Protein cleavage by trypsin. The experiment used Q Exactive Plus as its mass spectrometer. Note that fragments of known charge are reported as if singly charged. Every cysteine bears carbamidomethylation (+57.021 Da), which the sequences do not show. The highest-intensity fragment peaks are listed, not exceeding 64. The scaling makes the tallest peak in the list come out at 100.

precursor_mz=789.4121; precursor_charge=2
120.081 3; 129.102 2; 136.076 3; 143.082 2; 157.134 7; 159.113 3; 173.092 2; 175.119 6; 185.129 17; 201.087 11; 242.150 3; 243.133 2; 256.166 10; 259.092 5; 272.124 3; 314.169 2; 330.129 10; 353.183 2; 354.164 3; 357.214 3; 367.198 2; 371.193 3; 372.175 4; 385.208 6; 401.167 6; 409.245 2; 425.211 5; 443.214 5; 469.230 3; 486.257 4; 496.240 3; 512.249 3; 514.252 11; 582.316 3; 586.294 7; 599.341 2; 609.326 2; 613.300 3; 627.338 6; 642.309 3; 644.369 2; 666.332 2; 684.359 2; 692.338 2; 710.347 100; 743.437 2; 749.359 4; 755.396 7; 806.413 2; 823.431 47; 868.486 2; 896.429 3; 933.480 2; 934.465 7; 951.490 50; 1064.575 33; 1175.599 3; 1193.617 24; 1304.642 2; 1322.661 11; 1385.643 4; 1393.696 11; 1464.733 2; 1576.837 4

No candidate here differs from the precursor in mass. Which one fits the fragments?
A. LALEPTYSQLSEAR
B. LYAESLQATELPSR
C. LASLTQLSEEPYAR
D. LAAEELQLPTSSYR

D, i.e. LAAEELQLPTSSYR. Count of matched b and y ions: 4 for A, 2 for B, 4 for C and 19 for D.

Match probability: 0.99
Explained peaks: 136.076 is Y immonium; 143.082 is AA internal; 157.134 is a2; 173.092 is AE-CO internal; 175.119 is y1; 185.129 is b2; 201.087 is AE internal; 242.150 is LQ internal; 243.133 is EL internal; 256.166 is b3; 259.092 is EE internal; 272.124 is AAE internal; 330.129 is AEE internal; 353.183 is ELQ-H2O internal; 354.164 is EEL-H2O internal; 357.214 is a4; 367.198 is b4-H2O; 371.193 is ELQ internal; 372.175 is EEL internal; 385.208 is b4; 401.167 is AAEE internal; 425.211 is y3; 443.214 is AEEL internal; 486.257 is a5; 496.240 is b5-H2O; 512.249 is y4; 514.252 is b5; 599.341 is a6; 609.326 is b6-H2O; 613.300 is y5; 627.338 is b6; 692.338 is y6-H2O; 710.347 is y6; 755.396 is b7; 823.431 is y7; 868.486 is b8; 933.480 is y8-H2O; 934.465 is y8-NH3; 951.490 is y8; 1064.575 is y9; 1175.599 is y10-H2O; 1193.617 is y10; 1304.642 is y11-H2O; 1322.661 is y11; 1393.696 is y12; 1464.733 is y13